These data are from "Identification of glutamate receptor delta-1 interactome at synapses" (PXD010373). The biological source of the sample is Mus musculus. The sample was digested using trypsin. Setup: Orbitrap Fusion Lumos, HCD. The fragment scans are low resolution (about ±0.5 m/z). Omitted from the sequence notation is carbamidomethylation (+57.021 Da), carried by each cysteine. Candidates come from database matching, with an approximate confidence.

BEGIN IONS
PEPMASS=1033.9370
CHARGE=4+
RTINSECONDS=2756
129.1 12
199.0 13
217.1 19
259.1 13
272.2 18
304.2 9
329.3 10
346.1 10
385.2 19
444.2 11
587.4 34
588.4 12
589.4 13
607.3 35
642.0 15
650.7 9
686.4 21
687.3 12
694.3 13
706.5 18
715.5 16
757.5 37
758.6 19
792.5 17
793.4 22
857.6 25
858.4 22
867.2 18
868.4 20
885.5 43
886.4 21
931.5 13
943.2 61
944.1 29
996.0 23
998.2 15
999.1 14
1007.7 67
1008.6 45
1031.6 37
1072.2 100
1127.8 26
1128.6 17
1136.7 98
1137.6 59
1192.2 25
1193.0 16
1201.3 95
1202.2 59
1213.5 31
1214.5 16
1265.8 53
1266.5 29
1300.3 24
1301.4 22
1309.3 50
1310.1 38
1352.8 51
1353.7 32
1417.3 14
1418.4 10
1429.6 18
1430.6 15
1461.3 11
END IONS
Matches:
#1 KVTDYSSSSEESESSEEEEEDGESETHDGTVAVSDIPR, probability 99%
Modified residues: none | Molecular formula: C165H254N44O80 | Mass error: +0.7 ppm | Backbone bonds with an ion: 22 of 37 | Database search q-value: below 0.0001 | Precursor neutral mass: 4131.719 Da
Peak assignments: y2 (272.2), b5^2 (304.2), b3 (329.3), y3 (385.2), b4 (444.2), y5 (587.4), y5 13C (588.4), b5-H2O (589.4), b5 (607.3), b12^2 (650.7), y6 (686.4), y6 13C (687.3), b6 (694.3), b13^2 (715.5), y7 (757.5), y7 13C (758.6), y15^2 (792.5), b8 (868.4), y17^2 (885.5), b17^2 (931.5), y18^2 (943.2), b18^2 (996.0), y19^2 (1007.7), y20^2 (1072.2), y21^2 (1136.7), y22-H2O^2 (1192.2), y22^2 (1201.3), b11 (1213.5), b11 13C (1214.5), y23^2 (1265.8), y24^2 (1309.3), y25^2 (1352.8), y26^2 (1417.3), b13 (1429.6), b13 13C (1430.6)